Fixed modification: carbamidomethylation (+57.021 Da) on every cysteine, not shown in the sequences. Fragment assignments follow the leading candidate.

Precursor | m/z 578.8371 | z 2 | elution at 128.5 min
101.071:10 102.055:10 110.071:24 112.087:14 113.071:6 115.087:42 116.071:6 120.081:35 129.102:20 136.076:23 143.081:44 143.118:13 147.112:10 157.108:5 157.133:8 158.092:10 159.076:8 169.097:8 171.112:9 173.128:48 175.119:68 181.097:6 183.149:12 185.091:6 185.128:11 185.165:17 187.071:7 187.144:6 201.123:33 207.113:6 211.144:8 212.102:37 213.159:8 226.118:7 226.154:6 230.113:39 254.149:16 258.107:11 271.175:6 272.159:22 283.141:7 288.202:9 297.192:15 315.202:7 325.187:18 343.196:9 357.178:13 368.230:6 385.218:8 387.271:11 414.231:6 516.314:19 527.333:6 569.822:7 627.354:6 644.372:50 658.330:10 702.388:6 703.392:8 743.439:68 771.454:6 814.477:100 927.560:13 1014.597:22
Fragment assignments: Imm-Q = 101.071, Imm-E = 102.055, Imm-R-NH3 = 112.087, a2 = 115.087, b2 = 143.081, int. AV-CO = 143.118, y1-H2O = 157.108, int. LA-CO = 157.133, y1-NH3 = 158.092, int. AS = 159.076, int. AV = 171.112, int. SL-CO = 173.128, y1 = 175.119, int. LA = 185.128, int. VI-CO = 185.165, int. SL = 201.123, b3-H2O = 212.102, int. VI = 213.159, b3 = 230.113, int. ASL-H2O = 254.149, int. QE = 258.107, y2-NH3 = 271.175, int. ASL = 272.159, y2 = 288.202, a4 = 315.202, b4-H2O = 325.187, b4 = 343.196, int. VQE = 357.178, y3 = 387.271, b5 = 414.231, y4 = 516.314, y5 = 644.372, y6 = 743.439, y7 = 814.477, y8 = 927.560, y9 = 1014.597
Proposed peptide: AASLAVQEVIR
Confidence in the match: 99%
Mods: none
Theoretical neutral mass: 1155.6612 Da
Error: -1.3 ppm
Bonds covered: 9 of 10
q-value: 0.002
Precursor neutral mass: 1155.660 Da
Specificity: one end was not made by the enzyme
Residues the ladder does not order: none

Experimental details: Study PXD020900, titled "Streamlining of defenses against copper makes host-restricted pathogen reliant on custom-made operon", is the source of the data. The sample originates from Bordetella bronchiseptica. Protease: trypsin. Note that the instrument was Q Exactive.